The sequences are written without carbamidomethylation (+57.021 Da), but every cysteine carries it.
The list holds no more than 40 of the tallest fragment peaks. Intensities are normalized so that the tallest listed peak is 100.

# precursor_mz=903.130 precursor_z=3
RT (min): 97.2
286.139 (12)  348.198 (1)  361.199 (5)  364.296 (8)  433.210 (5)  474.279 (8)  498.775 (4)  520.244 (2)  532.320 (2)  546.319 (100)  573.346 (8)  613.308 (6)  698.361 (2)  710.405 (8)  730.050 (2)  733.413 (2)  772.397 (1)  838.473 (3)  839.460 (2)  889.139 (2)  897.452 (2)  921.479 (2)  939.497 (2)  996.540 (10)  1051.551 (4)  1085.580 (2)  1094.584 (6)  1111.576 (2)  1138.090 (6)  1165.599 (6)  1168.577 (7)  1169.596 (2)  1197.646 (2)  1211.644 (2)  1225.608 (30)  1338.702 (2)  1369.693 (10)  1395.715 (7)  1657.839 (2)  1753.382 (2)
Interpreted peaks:
361.199: y2 +WR
474.279: y3 +L
573.346: y4 +V
710.405: y5 +H
838.473: y6 +Q
939.497: y7 +T
996.540: y8 +G
498.775: y8++
1111.576: y9 +D
1168.577: y10 +G
1225.608: y11 +G
613.308: y11++
1338.702: y12 +I
1395.715: y13 +G
698.361: y13++
1094.584: y20++
1138.090: y21++ +S
1211.644: y22++ +F
286.139: b2 +(carb)-EL
433.210: b3 +F
520.244: b4 +S
1051.551: b9
1165.599: b10 +N
1369.693: b12 +FG
1085.580: y20-H2O++
897.452: precursor-NH3+++
Possible identities:
- (carb)-ELFSPLHALNFGIGGDGTQHVLWR	confident, 99%
Modifications: carbamylation on the N-terminus
Theoretical neutral mass: 2706.3667 Da
Share of listed intensity explained: 55%
Bonds covered: 17 of 23
From protein: Platelet-activating factor acetylhydrolase IB subunit alpha1 (PAFAH1B3, Q15102)
Taxon: Homo sapiens
Neutral mass: 2706.368 Da
Order not fixed by the main ion series: E1-L2, P5-L9, W23-R24

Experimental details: The specimen is from Homo sapiens. Sample details: strain: U2OS; treatment: hydroxyurea; time: 2 h; extract: His10-SUMO-2 conjugate purification (denaturing). The protease here was trypsin. Ion dissociation was performed by HCD.